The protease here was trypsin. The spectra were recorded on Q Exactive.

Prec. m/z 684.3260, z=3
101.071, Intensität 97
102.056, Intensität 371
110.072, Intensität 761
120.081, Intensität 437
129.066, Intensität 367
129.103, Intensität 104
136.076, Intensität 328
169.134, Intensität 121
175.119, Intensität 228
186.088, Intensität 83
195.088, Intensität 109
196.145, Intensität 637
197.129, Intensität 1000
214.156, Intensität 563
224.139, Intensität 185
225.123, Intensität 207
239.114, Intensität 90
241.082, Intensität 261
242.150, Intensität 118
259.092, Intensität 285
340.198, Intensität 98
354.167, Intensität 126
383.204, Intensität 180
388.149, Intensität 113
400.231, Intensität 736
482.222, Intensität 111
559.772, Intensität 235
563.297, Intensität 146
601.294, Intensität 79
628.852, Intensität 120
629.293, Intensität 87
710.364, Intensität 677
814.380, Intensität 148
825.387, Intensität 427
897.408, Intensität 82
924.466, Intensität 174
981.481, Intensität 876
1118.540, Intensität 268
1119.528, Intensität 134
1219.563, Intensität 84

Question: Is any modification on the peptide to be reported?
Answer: Negative.

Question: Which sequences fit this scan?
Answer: {"QIEEFANTHGVDFYPAGR": "confident"}

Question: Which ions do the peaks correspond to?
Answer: a1 at 101.071, Imm-E at 102.056, Imm-H at 110.072, Imm-F at 120.081, int AG at 129.066, Imm-Y at 136.076, y1 at 175.119, int AN at 186.088, int HG at 195.088, a2 at 214.156, b2-H2O at 224.139, b2-NH3 at 225.123, int TH at 239.114, int EE-H2O at 241.082, b2 at 242.150, int EE at 259.092, b3-NH3 at 354.167, y4-NH3 at 383.204, y4 at 400.231, b4-H2O at 482.222, y10++ at 559.772, y5 at 563.297, y11-H2O++ at 601.294, b5-H2O at 629.293, y6 at 710.364, b7-H2O at 814.380, y7 at 825.387, y8 at 924.466, y9 at 981.481, y10 at 1118.540